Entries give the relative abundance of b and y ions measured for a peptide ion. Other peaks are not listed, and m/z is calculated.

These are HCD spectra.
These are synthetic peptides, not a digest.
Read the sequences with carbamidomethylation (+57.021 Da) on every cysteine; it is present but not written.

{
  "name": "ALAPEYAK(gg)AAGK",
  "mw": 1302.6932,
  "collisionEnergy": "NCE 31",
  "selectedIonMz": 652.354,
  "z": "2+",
  "mz": [147.113, 185.128, 204.134, 256.166, 275.171, 346.208, 524.775, 560.293, 588.346, 659.383, 822.447, 951.489, 1048.542, 1119.579],
  "intensity": [2, 31, 5, 8, 3, 4, 100, 26, 5, 9, 18, 10, 40, 9],
  "ion": ["y1", "b2", "y2", "b3", "y3", "y4", "y9++", "y10++", "y5", "y6", "y7", "y8", "y9", "y10"]
}

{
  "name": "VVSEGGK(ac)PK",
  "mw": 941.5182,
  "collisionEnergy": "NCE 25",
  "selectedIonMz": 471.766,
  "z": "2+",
  "mz": [147.113, 199.144, 244.166, 286.176, 372.698, 414.271, 415.219, 422.232, 471.293, 528.314, 657.357, 744.389, 843.457],
  "intensity": [1, 38, 5, 6, 3, 1, 3, 7, 8, 30, 13, 100, 7],
  "ion": ["y1", "b2", "y2", "b3", "y7++", "y3", "b4", "y8++", "y4", "y5", "y6", "y7", "y8"]
}

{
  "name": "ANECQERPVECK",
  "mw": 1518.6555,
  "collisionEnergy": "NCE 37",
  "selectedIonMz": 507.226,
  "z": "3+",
  "mz": [147.113, 186.087, 307.143, 315.130, 316.657, 394.708, 436.186, 459.229, 523.258, 535.254, 603.274, 632.307, 667.795, 687.282, 724.816, 788.408, 917.451, 1045.510, 1205.540],
  "intensity": [32, 42, 100, 17, 5, 15, 20, 22, 26, 5, 48, 35, 30, 1, 12, 15, 17, 14, 7],
  "ion": ["y1", "b2", "y2", "b3", "y5++", "y6++", "y3", "y7++", "y8++", "y4", "y9++", "y5", "y10++", "b11++", "y11++", "y6", "y7", "y8", "y9"]
}

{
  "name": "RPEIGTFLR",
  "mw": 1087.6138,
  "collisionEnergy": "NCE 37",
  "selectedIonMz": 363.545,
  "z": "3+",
  "mz": [175.119, 254.161, 288.203, 383.204, 401.216, 418.237, 435.271, 496.288, 536.319, 553.309, 593.341, 654.357],
  "intensity": [72, 79, 43, 100, 3, 6, 35, 7, 11, 14, 20, 1],
  "ion": ["y1", "b2", "y2", "b3", "b7++", "y7++", "y3", "b4", "y4", "b5", "y5", "b6"]
}

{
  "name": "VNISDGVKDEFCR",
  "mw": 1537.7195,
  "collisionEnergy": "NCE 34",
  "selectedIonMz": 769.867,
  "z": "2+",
  "mz": [175.119, 214.119, 327.203, 335.150, 414.235, 427.695, 482.218, 505.740, 563.253, 606.769, 611.261, 663.311, 720.333, 726.288, 854.383, 953.451, 1010.472, 1125.499, 1212.531, 1325.615],
  "intensity": [23, 100, 7, 3, 2, 9, 17, 10, 8, 24, 47, 11, 14, 39, 51, 10, 66, 30, 74, 23],
  "ion": ["y1", "b2", "b3", "y2", "b4", "y6++", "y3", "y8++", "y9++", "y10++", "y4", "y11++", "y12++", "y5", "y6", "y7", "y8", "y9", "y10", "y11"]
}

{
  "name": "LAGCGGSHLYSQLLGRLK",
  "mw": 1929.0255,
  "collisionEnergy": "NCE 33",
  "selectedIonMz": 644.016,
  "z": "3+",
  "mz": [147.113, 185.128, 242.150, 260.197, 293.705, 370.661, 402.181, 416.298, 473.319, 586.404, 616.280, 664.396, 699.488, 707.912, 736.423, 740.314, 764.933, 827.546, 835.925, 844.949, 853.398, 873.459, 908.978, 914.578, 1016.462, 1077.641, 1103.494, 1190.726, 1231.552, 1327.784],
  "intensity": [16, 33, 11, 5, 2, 3, 2, 3, 26, 26, 2, 11, 17, 4, 10, 6, 41, 8, 5, 23, 3, 100, 59, 24, 2, 35, 2, 16, 3, 2],
  "ion": ["y1", "b2", "b3", "y2", "y5++", "b8++", "b4", "y3", "y4", "y5", "b12++", "y11++", "y6", "y12++", "y13++", "b8", "y14++", "y7", "b16++", "y15++", "b9", "y16++", "y17++", "y8", "b10", "y9", "b11", "y10", "b12", "y11"]
}

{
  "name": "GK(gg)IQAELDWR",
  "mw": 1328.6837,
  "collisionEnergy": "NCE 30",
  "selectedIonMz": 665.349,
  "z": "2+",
  "mz": [175.119, 300.167, 361.198, 413.251, 476.225, 515.769, 541.309, 589.309, 612.346, 636.838, 718.352, 741.389, 789.389, 854.473, 917.448, 969.500, 1030.532],
  "intensity": [9, 40, 74, 31, 10, 2, 6, 12, 7, 9, 24, 2, 53, 3, 79, 7, 100],
  "ion": ["y1", "b2", "y2", "b3", "y3", "y8++", "b4", "y4", "b5", "y9++", "y5", "b6", "y6", "b7", "y7", "b8", "y8"]
}

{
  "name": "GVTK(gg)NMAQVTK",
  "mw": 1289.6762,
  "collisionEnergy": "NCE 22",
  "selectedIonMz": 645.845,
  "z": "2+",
  "mz": [147.113, 157.097, 248.160, 258.145, 347.229, 475.287, 500.283, 517.277, 546.325, 567.800, 614.326, 617.335, 677.365, 791.408, 816.403, 944.462, 1033.546, 1043.530, 1134.594, 1144.578],
  "intensity": [16, 4, 24, 4, 19, 9, 8, 11, 16, 100, 8, 12, 11, 31, 6, 10, 7, 21, 11, 15],
  "ion": ["y1", "b2", "y2", "b3", "y3", "y4", "b4", "y8++", "y5", "y9++", "b5", "y10++", "y6", "y7", "b7", "b8", "y8", "b9", "y9", "b10"]
}